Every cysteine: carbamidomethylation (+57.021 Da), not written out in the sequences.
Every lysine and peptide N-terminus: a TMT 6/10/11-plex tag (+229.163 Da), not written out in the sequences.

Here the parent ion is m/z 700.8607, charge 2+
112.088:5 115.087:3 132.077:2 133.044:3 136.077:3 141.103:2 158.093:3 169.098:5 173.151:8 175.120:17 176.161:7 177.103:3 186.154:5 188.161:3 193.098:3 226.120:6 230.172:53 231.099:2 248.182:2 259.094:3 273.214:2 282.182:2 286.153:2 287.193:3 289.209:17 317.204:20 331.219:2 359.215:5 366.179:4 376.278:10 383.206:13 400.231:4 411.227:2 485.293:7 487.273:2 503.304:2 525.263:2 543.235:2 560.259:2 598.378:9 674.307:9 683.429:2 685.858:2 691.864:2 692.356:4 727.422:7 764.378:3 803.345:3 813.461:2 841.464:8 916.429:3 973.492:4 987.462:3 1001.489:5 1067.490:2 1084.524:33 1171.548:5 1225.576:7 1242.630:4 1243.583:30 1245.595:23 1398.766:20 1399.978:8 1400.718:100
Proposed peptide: SPALENCPQR
Reliability: almost certain
Modifications: only the fixed ones; Calculated monoisotopic mass: 1399.7081 Da; Error: -0.9 ppm; Matched intensity: 63%; Backbone bonds with an ion: 8 of 9; Organism: Cupriavidus necator
Peaks accounted for:
112.088 5 R-NH3 immonium
115.087 3 unknown
132.077 2 unknown
133.044 3 C(cam) immonium
136.077 3 unknown
141.103 2 unknown
158.093 3 y1-NH3
169.098 5 unknown
173.151 8 unknown
175.120 17 y1
176.161 7 unknown
177.103 3 unknown
186.154 5 unknown
188.161 3 unknown
193.098 3 unknown
226.120 6 unknown
230.172 53 tag ion
231.099 2 unknown
248.182 2 unknown
259.094 3 unknown
273.214 2 unknown
282.182 2 internal PAL
286.153 2 y2-NH3
287.193 3 unknown
289.209 17 a1
317.204 20 b1
331.219 2 unknown
359.215 5 unknown
366.179 4 unknown
376.278 10 unknown
383.206 13 y3-NH3
400.231 4 y3
411.227 2 internal PALE
485.293 7 b3
487.273 2 unknown
503.304 2 unknown
525.263 2 unknown
543.235 2 y4-NH3
560.259 2 y4
598.378 9 b4
674.307 9 y5
683.429 2 unknown
685.858 2 unknown
691.864 2 prec-H2O²⁺
692.356 4 prec-NH3²⁺
727.422 7 b5
764.378 3 unknown
803.345 3 y6
813.461 2 unknown
841.464 8 b6
916.429 3 y7
973.492 4 unknown
987.462 3 y8
1001.489 5 b7
1067.490 2 y9-NH3
1084.524 33 y9
1171.548 5 unknown
1225.576 7 unknown
1242.630 4 unknown
1243.583 30 unknown
1245.595 23 unknown
1398.766 20 unknown
1399.978 8 unknown
1400.718 100 prec

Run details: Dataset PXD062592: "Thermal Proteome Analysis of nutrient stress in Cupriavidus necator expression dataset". Organism: Cupriavidus necator H16. Experimental condition: strain: H16; material: cells. The proteins had been digested by trypsin. Instrument of acquisition: Q Exactive. Charge deconvolution was applied to those fragments whose charge was readable.